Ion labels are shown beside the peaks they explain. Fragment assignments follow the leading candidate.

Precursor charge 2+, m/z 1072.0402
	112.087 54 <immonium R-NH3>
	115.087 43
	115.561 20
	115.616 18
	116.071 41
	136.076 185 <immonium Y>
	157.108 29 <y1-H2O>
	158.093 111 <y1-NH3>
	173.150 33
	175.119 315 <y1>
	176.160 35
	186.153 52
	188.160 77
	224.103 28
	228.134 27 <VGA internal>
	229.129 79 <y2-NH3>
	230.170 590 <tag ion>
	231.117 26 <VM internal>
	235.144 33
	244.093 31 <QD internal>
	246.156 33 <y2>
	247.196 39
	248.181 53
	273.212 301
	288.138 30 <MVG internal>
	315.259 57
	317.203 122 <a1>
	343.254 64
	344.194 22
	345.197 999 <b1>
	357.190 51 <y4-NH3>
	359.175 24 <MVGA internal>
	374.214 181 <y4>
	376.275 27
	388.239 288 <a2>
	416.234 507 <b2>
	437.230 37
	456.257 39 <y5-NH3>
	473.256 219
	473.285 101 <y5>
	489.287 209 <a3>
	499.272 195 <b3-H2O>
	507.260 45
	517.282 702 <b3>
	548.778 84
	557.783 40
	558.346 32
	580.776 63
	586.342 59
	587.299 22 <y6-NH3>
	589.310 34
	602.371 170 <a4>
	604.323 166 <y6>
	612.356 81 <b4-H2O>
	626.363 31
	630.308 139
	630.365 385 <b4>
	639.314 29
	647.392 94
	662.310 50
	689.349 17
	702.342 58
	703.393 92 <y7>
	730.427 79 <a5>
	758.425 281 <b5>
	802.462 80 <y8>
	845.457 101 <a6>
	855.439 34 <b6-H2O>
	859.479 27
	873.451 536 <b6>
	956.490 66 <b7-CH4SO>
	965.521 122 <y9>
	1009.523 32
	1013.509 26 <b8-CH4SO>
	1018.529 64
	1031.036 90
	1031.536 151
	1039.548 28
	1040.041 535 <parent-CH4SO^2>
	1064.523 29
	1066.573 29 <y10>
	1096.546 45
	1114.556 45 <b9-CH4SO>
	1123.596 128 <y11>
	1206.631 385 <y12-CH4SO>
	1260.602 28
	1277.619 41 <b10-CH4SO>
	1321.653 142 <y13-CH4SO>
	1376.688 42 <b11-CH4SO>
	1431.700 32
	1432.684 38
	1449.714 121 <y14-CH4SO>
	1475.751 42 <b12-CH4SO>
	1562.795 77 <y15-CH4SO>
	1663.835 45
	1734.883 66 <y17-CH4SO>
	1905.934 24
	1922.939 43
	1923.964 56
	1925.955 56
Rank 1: (tmt)-DATLQDM(ox)GTYVVMVGAAR [99%]
Modified residues: a TMT 6/10/11-plex tag on the N-terminus and oxidation on M7; Calculated mass: 2142.0652 Da; Mass error: +0.3 ppm; Intensity explained: 76%; From protein: Titin (Ttn, A2ASS6); Location: 14401-14418; Measured neutral mass: 2142.066 Da; Stretches of unproven order: G15-A16

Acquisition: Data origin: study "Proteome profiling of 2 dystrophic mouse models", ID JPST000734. The sample was obtained from Mus musculus. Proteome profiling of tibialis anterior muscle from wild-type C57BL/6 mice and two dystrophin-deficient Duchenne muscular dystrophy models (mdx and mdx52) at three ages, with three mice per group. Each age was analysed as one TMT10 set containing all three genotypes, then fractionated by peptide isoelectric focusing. Conditions of this sample: strain: C57BL/6 background; material: tibialis anterior muscle; health: mixed: healthy and Duchenne muscular dystrophy models; time: 80 weeks of age; multiplexed genotypes: wild type, mdx, mdx52 (3 mice each); fraction: IEF fraction 15. Digestion enzyme: trypsin. Setup: Q Exactive, HCD.